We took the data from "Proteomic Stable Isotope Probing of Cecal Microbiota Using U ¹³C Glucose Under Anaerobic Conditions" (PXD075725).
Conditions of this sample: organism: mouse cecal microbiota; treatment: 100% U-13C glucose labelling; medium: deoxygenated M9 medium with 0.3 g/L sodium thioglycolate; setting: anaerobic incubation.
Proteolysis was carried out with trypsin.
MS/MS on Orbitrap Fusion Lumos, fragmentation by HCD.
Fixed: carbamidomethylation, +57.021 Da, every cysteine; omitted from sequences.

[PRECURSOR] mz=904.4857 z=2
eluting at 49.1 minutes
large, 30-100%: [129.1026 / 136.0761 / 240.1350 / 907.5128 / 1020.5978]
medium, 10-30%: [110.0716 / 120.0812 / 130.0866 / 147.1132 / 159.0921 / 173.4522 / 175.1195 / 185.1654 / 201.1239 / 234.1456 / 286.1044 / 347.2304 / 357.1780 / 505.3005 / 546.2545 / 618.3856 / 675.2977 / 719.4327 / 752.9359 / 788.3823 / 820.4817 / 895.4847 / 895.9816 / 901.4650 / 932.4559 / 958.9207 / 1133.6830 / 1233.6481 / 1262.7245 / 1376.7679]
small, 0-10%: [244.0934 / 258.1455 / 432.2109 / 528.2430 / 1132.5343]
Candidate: SSEKNELLSTTLGTLSK, probability 99%
Elemental formula: C76H134N20O30 | Error: -0.3 ppm | Matched intensity: 80% | Cleavages seen: 13 of 16 | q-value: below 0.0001 | Neutral mass: 1806.957 Da
Fragment ions: 129.1026 y1-H2O | 130.0866 y1-NH3 | 147.1132 y1 | 201.1239 int. LS | 234.1456 y2 | 240.1350 int. EK-H2O | 244.0934 int. NE | 258.1455 int. EK | 286.1044 b3-H2O | 347.2304 y3 | 357.1780 int. NEL | 432.2109 b4 | 505.3005 y5 | 528.2430 b5-H2O | 546.2545 b5 | 618.3856 y6 | 675.2977 b6 | 719.4327 y7 | 752.9359 y14++ | 788.3823 b7 | 820.4817 y8 | 895.4847 precursor-H2O++ | 895.9816 precursor-NH3++ | 901.4650 b8 | 907.5128 y9 | 1020.5978 y10 | 1133.6830 y11 | 1262.7245 y12 | 1376.7679 y13